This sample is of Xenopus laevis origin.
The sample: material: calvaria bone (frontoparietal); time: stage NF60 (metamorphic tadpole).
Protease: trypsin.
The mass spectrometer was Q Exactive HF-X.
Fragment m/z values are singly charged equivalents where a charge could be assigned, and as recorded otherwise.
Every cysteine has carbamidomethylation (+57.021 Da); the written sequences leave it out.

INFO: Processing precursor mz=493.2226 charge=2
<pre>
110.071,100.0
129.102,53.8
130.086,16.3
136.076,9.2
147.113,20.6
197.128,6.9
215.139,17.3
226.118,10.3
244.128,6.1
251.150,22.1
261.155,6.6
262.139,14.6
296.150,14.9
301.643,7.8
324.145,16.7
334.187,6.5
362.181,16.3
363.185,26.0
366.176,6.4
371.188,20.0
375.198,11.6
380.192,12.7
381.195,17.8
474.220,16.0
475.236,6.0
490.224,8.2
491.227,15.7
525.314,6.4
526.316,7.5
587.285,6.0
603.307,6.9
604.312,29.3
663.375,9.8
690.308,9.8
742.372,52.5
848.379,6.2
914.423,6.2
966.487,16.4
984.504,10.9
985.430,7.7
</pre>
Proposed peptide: HWSTPDDK, 99%
Modifications: none
Theoretical neutral mass: 984.4301 Da
Explained intensity: 41%
Bonds covered: 5 of 7
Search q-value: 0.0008
Protein: Fetuin-B (fetub.L, A0A1L8GA27)
Protein positions: 244-251
Precursor neutral mass: 984.431 Da
Specificity: one end was not made by the enzyme
Stretches of unproven order: S3-T4, P5-D6
Annotated peaks:
  147.113 y1
  262.139 y2
  474.220 y4
  848.379 y7
  324.145 b2
  129.102 y1-H2O
  130.086 y1-NH3
  244.128 y2-H2O
  296.150 a2
  985.430 precursor
  110.071 H immonium